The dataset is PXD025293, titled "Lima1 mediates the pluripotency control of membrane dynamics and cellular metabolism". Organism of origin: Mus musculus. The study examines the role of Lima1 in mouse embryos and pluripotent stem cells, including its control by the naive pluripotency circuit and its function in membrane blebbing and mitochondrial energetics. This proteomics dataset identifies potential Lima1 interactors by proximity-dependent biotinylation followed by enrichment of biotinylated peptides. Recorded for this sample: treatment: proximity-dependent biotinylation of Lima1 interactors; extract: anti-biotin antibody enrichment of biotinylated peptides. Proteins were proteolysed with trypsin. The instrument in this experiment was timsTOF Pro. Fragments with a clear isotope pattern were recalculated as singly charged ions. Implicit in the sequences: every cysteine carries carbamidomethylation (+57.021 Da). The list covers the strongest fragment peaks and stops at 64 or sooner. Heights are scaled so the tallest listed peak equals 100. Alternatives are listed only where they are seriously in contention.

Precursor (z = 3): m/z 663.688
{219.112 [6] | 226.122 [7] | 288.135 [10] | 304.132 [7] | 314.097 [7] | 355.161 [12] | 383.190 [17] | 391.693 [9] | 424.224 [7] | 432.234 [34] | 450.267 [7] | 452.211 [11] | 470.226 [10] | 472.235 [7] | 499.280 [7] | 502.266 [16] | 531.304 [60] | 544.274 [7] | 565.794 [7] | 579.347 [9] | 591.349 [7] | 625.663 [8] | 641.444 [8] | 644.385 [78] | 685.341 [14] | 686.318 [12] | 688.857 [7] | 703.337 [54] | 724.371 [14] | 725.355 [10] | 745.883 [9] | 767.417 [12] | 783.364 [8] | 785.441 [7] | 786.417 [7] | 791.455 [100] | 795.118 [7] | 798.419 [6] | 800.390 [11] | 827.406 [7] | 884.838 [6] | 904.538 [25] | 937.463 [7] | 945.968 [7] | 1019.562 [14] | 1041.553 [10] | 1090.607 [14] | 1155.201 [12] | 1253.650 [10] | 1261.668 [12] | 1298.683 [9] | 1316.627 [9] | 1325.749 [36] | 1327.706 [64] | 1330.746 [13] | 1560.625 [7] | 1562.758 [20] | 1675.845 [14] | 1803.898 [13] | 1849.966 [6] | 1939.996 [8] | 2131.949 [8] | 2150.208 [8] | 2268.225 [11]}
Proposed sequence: TWITNSPVADLFIVWAR (almost certain)
PTMs: none; Formula: C95H141N23O24; Intensity explained: 47%; Bond coverage: 11 of 16; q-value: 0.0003; Protein: Glutaryl-CoA dehydrogenase, mitochondrial (Gcdh, Q60759); Protein positions: 211-227; Taxon: Mus musculus; Observed mass: 1988.042 Da
Ion assignments: 288.135 b2, 383.190 int(PVAD), 432.234 y3, 502.266 b4, 531.304 y4, 644.385 y5, 686.318 b6-NH3, 703.337 b6, 783.364 b7-NH3, 786.417 y14-NH3++, 791.455 y6, 800.390 b7, 904.538 y7, 1019.562 y8, 1090.607 y9